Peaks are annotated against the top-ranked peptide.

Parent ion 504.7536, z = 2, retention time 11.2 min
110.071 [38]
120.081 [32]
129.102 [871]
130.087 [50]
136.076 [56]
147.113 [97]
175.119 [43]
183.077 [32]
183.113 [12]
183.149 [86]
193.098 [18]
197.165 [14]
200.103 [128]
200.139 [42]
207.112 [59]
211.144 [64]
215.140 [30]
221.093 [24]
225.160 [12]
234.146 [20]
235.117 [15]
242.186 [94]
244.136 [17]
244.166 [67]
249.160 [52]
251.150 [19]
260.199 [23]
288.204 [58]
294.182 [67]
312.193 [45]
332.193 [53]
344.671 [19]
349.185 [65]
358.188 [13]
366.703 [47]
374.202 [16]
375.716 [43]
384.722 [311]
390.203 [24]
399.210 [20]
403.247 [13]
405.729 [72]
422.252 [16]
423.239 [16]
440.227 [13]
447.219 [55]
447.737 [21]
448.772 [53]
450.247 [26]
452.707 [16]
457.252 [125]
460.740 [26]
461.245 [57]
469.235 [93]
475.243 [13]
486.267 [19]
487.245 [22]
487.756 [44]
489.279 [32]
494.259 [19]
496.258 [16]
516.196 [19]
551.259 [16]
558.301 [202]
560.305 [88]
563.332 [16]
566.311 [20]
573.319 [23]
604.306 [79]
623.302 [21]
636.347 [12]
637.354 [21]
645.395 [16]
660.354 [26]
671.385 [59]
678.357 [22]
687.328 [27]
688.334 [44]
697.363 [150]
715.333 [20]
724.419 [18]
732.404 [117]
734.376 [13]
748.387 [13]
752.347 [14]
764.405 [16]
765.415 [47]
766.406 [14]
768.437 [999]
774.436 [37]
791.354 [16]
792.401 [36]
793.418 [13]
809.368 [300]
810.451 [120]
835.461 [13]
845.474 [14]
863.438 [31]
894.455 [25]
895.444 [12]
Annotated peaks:
y1	147.113
y2	294.182
y4	494.259
y5	623.302
y6	752.347
y7	809.368
y8²⁺	469.235
b2	200.139
b7	715.333
y1-H2O	129.102
y1-NH3	130.087
y7-H2O	791.354
b2-NH3	183.113
a7	687.328
immonium F	120.081
Possible sequences:
#1 AKGEEAEFK (0.90)
Chemical formula: C44H69N11O16
Calculated mass: 1007.4924 Da
Mass error: +0.3 ppm
Share of listed intensity explained: 27%
Bonds covered: 7 of 8
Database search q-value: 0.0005
Source protein: Small ribosomal subunit protein bS1 (Celly_0178, F0RGI8)
Precursor neutral mass: 1007.493 Da
Peptide ends: one end was not made by the enzyme

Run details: Species listed for the study: Cellulophaga lytica and Pseudosulfitobacter pseudonitzschiae. Digest: trypsin. Spectra were acquired by HCD fragmentation; the instrument was Orbitrap Exploris 480.